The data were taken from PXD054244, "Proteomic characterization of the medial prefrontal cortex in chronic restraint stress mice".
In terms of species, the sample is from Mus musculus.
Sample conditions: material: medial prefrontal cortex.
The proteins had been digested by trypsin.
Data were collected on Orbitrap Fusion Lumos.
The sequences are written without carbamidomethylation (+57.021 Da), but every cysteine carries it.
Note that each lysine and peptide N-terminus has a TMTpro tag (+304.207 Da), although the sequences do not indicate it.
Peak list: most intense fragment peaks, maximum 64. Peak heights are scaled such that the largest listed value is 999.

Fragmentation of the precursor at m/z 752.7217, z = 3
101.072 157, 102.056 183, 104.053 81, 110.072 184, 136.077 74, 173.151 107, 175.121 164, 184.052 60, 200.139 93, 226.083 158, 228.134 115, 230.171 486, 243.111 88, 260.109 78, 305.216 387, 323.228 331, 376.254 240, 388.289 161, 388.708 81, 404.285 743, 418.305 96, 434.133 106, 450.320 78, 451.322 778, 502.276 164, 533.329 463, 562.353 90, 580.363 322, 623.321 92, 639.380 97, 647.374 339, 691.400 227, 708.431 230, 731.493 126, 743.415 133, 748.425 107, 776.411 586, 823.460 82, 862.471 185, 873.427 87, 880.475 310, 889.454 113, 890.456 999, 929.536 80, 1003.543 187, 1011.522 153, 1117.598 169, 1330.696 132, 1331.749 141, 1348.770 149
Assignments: y1 = 451.32 | y2 = 580.36 | y3 = 708.43 | y4 = 823.46 | y5 = 880.48 | y6 = 1011.52 | b1 = 404.29 | b2 = 533.33 | b3 = 647.37 | b4 = 776.41 | b5 = 890.46 | b6 = 1003.54 | b7 = 1117.60 | y2-H2O = 562.35 | y3-NH3 = 691.40 | y5-H2O = 862.47 | b5-NH3 = 873.43 | a4 = 748.43 | internal NL-CO = 200.14 | internal NL = 228.13 | internal NQ = 243.11 | internal QM = 260.11 | imm. Q = 101.07 | imm. E = 102.06 | imm. M = 104.05 | tag ion = 305.22
Rank 1: VENENLNQMGDQEK - 99%
Modifications: only the fixed ones
Formula: C81[13C]14H156N22[15N]4O34S
Calculated mass: 2255.1349 Da
Error: +3.7 ppm
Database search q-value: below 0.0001
Protein match: Metabotropic glycine receptor (Gpr158, Q8C419)
Residues: 1123-1136
Protein's organism: Mus musculus
Neutral mass: 2255.143 Da
Residues whose order the peaks leave open: none